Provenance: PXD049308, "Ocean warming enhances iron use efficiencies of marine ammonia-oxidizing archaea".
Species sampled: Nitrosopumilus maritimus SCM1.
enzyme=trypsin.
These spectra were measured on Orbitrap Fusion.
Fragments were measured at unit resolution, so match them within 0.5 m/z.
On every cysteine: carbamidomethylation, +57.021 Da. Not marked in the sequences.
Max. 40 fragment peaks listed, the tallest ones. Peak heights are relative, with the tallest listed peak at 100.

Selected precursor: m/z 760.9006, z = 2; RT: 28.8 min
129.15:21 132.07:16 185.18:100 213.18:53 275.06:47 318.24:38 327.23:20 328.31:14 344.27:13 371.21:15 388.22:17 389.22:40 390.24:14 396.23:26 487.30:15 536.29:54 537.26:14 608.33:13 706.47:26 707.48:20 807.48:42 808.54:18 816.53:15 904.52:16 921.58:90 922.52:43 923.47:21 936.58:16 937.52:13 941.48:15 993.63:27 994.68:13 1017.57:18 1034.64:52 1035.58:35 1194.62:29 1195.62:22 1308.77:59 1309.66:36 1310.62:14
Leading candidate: VINCLNTGIFAGNK
Confidence: 0.99
Modifications: only the fixed ones
Elemental formula: C66H109N19O20S
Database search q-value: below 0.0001
Taxon: Nitrosopumilus maritimus
Measured neutral mass: 1519.787 Da
Order not shown by the fragments: V1-I2, G8-I9, G12-K14
Peak identities: y1-H2O = 129.15, a2 = 185.18, b2 = 213.18, y3 = 318.24, b3 = 327.23, y4-H2O = 371.21, y4 = 389.22, y4 iso1 = 390.24, b4 = 487.30, y5 = 536.29, y5 iso1 = 537.26, y7 = 706.47, y8 = 807.48, y8 iso1 = 808.54, y9-NH3 = 904.52, y9 = 921.58, y9 iso1 = 922.52, y10-NH3 = 1017.57, y10 = 1034.64, y10 iso1 = 1035.58, y11 = 1194.62, y11 iso1 = 1195.62, y12 = 1308.77, y12 iso1 = 1309.66